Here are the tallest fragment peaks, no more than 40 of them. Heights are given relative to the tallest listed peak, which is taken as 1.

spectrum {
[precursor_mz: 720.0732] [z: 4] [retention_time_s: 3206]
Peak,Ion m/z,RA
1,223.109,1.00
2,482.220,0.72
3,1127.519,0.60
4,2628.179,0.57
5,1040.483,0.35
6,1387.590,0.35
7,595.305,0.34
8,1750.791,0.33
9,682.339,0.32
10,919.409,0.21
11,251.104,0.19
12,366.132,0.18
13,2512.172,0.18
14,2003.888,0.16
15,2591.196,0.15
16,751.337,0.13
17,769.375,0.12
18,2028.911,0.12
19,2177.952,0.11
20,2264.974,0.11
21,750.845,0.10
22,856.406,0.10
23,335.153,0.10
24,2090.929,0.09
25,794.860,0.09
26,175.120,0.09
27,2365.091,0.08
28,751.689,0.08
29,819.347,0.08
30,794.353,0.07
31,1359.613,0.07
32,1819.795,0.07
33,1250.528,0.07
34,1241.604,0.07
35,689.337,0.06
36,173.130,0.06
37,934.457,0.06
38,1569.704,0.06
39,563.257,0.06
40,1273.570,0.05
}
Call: SYDFISHC(+57.02)AAQGYHISPSSSSLFC(+57.02)R
Match probability: 99%
Modified residues: carbamidomethylation on C8 and carbamidomethylation on C24; Chemical formula: C125H181N35O40S2; Calculated monoisotopic mass: 2876.2646 Da; Species: Homo sapiens
Labelled peaks: 175.12 -> y1 | 223.11 -> a2 | 251.10 -> b2 | 335.15 -> y2 | 366.13 -> b3 | 482.22 -> y3 | 595.31 -> y4 | 682.34 -> y5 | 689.34 -> y12(2+) | 751.34 -> y20(3+) | 769.38 -> y6 | 819.35 -> b14(2+) | 856.41 -> y7 | 919.41 -> b16(2+) | 934.46 -> y17(2+) | 1040.48 -> y9 | 1127.52 -> y10 | 1750.79 -> b15 | 1819.80 -> b16-H2O | 2003.89 -> b18-H2O | 2090.93 -> b19-H2O | 2177.95 -> b20-H2O | 2264.97 -> b21-H2O | 2365.09 -> y21 | 2512.17 -> y22

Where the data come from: Sample origin: Homo sapiens. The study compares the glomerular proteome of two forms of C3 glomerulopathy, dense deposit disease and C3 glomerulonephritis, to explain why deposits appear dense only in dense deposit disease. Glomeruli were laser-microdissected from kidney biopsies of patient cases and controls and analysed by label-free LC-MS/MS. FFPE kidney sections; glomeruli laser-microdissected, heat-extracted in Tris/zwittergent, reduced (TCEP), alkylated, trypsin/LysC digested; nanoLC C18 80-min gradient, DDA on Orbitrap Exploris 480 or Q Exactive HF. The sample: material: laser-microdissected glomeruli (FFPE kidney biopsy); clinical group: C3 glomerulonephritis. The sample was digested using trypsin.